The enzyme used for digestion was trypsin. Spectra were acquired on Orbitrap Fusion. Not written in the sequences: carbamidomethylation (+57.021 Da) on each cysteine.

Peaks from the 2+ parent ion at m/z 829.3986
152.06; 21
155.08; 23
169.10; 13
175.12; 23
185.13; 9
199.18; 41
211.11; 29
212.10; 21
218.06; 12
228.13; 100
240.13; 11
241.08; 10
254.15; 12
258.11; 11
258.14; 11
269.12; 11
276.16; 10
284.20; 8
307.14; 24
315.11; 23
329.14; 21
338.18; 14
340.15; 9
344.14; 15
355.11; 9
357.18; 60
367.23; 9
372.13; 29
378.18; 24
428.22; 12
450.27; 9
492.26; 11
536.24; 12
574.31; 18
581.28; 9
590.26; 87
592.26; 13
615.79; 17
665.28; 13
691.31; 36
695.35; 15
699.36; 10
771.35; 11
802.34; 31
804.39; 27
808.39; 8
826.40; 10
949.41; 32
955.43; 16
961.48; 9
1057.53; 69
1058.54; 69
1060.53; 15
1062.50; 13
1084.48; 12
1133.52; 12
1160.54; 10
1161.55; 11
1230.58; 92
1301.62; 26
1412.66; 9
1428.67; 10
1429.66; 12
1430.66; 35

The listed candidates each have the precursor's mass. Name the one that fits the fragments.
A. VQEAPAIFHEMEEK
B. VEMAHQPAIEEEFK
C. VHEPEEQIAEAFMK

VQEAPAIFHEMEEK, listed as A.

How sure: 99%
Ions assigned:
mz,ion
211.11,b2-NH3
228.13,b2
240.13,int(APA)
258.14,y2-H2O
276.16,y2
329.14,int(QEA)
340.15,b3-NH3
357.18,b3
428.22,b4
536.24,y4
615.79,y10 2+
665.28,y5
695.35,int(PAIFHE)
771.35,y13-NH3 2+
802.34,y6
949.41,y7
1062.50,y8
1133.52,y9
1230.58,y10
1301.62,y11
1412.66,y12-H2O
1430.66,y12